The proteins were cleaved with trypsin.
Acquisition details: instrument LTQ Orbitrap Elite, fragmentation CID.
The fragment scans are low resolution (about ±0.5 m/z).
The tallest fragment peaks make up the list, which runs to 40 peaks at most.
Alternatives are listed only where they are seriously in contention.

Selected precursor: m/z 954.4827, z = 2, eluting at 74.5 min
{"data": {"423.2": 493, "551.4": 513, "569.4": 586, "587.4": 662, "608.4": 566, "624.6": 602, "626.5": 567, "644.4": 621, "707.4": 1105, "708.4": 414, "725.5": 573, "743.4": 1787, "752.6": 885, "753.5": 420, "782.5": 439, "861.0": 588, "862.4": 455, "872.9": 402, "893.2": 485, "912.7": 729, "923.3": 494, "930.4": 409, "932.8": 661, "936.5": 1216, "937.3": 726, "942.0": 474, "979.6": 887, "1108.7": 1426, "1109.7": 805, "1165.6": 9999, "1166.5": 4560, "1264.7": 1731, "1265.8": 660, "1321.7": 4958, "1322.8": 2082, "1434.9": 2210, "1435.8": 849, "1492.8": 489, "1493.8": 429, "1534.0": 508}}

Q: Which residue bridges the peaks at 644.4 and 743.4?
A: Measured gap 99.0 versus residue mass 99.1: a match to valine (V).

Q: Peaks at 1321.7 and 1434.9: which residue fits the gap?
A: Spacing 113.2 -> leucine or isoleucine (L/I), residue mass 113.1.

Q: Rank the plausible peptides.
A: STGEVLGVGENLEEALYK 99%

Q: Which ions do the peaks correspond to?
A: 423.2 y3 | 752.6 y6 | 979.6 y8 | 1108.7 y9 | 1165.6 y10 | 1264.7 y11 | 1321.7 y12 | 1434.9 y13 | 1534.0 y14 | 587.4 b6 | 644.4 b7 | 743.4 b8 | 569.4 b6-H2O | 626.5 b7-H2O | 725.5 b8-H2O | 782.5 b9-H2O | 753.5 y6 M+1 | 1109.7 y9 M+1 | 1166.5 y10 M+1 | 1265.8 y11 M+1 | 1322.8 y12 M+1 | 1435.8 y13 M+1